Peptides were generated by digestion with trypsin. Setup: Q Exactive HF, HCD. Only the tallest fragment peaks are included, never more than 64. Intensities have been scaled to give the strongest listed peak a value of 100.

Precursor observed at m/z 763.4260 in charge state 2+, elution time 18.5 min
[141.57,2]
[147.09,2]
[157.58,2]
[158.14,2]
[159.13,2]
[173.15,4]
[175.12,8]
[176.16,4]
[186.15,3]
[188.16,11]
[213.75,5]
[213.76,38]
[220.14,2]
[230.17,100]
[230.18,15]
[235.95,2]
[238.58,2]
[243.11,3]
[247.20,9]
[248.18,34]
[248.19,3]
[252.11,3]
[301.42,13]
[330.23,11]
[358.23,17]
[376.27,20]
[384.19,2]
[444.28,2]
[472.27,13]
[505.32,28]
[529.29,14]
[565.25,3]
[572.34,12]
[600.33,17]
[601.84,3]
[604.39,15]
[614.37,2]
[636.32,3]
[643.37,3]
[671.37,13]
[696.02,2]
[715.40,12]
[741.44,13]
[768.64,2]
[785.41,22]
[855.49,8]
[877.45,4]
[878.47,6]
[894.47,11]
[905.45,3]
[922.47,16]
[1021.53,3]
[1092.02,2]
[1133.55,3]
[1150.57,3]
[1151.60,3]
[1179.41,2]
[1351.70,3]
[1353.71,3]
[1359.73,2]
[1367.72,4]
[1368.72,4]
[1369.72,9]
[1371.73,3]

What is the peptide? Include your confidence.
[TMT6plex]-QNGAANHVEK[TMT6plex] - 0.99

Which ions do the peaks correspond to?
y1 = 376.27 | y2 = 505.32 | y3 = 604.39 | y4 = 741.44 | y5 = 855.49 | b1 = 358.23 | b2 = 472.27 | b3 = 529.29 | b4 = 600.33 | b5 = 671.37 | b6 = 785.41 | b7 = 922.47 | b8 = 1021.53 | b9 = 1150.57 | y9-NH3 = 1151.60 | b7-NH3 = 905.45 | b9-NH3 = 1133.55 | a1 = 330.23 | a2 = 444.28 | a4 = 572.34 | a5 = 643.37 | a7 = 894.47 | NGA internal = 243.11 | cleaved tag = 230.17

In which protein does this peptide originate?
Sodium/potassium/calcium exchanger 2 (Slc24a2, Q8BUN9), residues 403 to 412.